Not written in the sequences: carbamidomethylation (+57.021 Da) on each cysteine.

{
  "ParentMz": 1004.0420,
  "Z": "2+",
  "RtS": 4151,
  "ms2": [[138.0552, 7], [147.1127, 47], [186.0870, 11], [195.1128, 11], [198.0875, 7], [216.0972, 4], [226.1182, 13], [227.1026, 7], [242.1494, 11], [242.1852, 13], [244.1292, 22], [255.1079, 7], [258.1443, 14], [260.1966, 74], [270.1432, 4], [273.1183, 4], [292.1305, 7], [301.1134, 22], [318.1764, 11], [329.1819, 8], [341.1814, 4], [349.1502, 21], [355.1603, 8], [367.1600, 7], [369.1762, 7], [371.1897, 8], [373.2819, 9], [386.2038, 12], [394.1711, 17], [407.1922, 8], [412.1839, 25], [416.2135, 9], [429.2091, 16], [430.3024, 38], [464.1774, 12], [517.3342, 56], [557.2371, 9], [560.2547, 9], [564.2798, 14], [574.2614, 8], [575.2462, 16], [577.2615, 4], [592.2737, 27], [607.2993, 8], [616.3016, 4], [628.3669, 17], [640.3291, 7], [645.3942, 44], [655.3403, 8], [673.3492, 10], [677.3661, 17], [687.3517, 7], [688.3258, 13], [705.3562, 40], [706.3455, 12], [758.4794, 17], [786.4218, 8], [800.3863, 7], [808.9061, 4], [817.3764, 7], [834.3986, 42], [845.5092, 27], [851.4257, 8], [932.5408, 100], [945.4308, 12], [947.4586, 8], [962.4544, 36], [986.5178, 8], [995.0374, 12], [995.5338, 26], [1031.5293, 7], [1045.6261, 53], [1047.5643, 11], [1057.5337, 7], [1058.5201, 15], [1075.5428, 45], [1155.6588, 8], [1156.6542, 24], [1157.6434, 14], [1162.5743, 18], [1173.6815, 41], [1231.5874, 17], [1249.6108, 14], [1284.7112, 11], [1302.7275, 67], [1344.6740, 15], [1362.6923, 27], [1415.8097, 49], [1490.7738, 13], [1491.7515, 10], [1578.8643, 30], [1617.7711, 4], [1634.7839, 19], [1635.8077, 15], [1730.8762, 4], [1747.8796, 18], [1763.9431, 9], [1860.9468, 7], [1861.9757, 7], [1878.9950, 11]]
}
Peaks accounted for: y1 +K at 147.1127 | y2 +I at 260.1966 | y3 +I at 373.2819 | y4 +G at 430.3024 | y5 +S at 517.3342 | y6 +Q at 645.3942 | y7 +I at 758.4794 | y8 +S at 845.5092 | y9 +S at 932.5408 | y10 +I at 1045.6261 | y11 +Q at 1173.6815 | y12 +E at 1302.7275 | y13 +L at 1415.8097 | y14 +Y at 1578.8643 | y16 +GQ at 1763.9431 | y17 +D at 1878.9950 | b2 +KD at 244.1292 | b4 +GQ at 429.2091 | b5 +Y at 592.2737 | b6 +L at 705.3562 | b7 +E at 834.3986 | b8 +Q at 962.4544 | b9 +I at 1075.5428 | b10 +S at 1162.5743 | b11 +S at 1249.6108 | b12 +I at 1362.6923 | b16 at 1747.8796 | y2-18 at 242.1852 | y6-17 at 628.3669 | y11-17 at 1156.6542 | y12-18 at 1284.7112 | b2-18 at 226.1182 | b2-17 at 227.1026 | b4-17 at 412.1839 | b5-18 at 574.2614 | b5-17 at 575.2462 | b6-18 at 687.3517 | b6-17 at 688.3258 | b7-17 at 817.3764 | b8-17 at 945.4308 | b9-18 at 1057.5337 | b9-17 at 1058.5201 | b11-18 at 1231.5874 | b11-18^2 at 616.3016 | b12-18 at 1344.6740 | b15-17 at 1617.7711 | b15-18^2 at 808.9061 | a5 at 564.2798 | a6 at 677.3661 | precursor-18^2 at 995.0374 | precursor-17^2 at 995.5338 | internal GQ at 186.0870 | internal QS-18 at 198.0875 | internal QS at 216.0972 | internal QI at 242.1494 | internal QSG-18 at 255.1079 | internal SGI at 258.1443 | internal QSG at 273.1183 | internal QY at 292.1305 | internal DGQ at 301.1134 | internal QIS at 329.1819 | internal GQY at 349.1502 | internal LEQ at 371.1897 | internal IQSG at 386.2038 | internal QISS at 416.2135 | internal DGQY at 464.1774
Possible sequences:
1) KDGQYLEQISSIQSGIIK 99%
Modifications: none
Molecular formula: C88H147N23O30
Theoretical neutral mass: 2006.0684 Da
Precursor mass error: +0.5 ppm
From protein: Uncharacterized protein (DPMN_187041, A0A9D4I8P9)
Residues the ladder does not order: G3-Q4

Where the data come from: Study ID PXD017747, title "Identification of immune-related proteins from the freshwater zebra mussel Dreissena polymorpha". Organism of origin: Dreissena polymorpha. Hemolymph centrifuged into hemocytes (Tri-reagent extraction) and plasma (acetone precipitation); short SDS-PAGE migration, single band, trypsin digestion; nanoLC C18 90 min gradient, Q Exactive HF data-dependent Top20, spectral counting. The protein sample was treated with trypsin for digestion. Data acquired on Q Exactive HF.